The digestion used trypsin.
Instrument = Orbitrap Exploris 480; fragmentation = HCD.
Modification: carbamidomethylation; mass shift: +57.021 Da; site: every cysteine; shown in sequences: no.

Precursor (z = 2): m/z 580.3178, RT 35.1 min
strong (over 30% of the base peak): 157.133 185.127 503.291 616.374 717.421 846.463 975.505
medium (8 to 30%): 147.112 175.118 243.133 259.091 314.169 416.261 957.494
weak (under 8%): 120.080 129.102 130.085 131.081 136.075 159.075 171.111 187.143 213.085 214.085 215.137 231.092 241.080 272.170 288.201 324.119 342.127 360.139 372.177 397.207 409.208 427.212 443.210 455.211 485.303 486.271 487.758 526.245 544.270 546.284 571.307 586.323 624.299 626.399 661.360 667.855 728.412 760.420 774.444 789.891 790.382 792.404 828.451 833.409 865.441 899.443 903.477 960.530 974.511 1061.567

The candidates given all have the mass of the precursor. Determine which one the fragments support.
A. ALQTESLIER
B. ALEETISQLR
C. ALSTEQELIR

Answer: B
The b and y ion matches total 3 for A, 11 for B and 4 for C.

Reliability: 0.99
Matched peaks: a2 = 157.13 | y1 = 175.12 | b2 = 185.13 | int(TI-CO) = 187.14 | int(TI) = 215.14 | int(EE-H2O) = 241.08 | int(LE) = 243.13 | int(EE) = 259.09 | y2 = 288.20 | b3 = 314.17 | int(EET-H2O) = 342.13 | int(EET) = 360.14 | int(LEE) = 372.18 | y3 = 416.26 | b4 = 443.21 | y4 = 503.29 | b5-H2O = 526.25 | parent-H2O^2+ = 571.31 | y5 = 616.37 | y6 = 717.42 | y7-H2O = 828.45 | y7 = 846.46 | y8-H2O = 957.49 | y8 = 975.51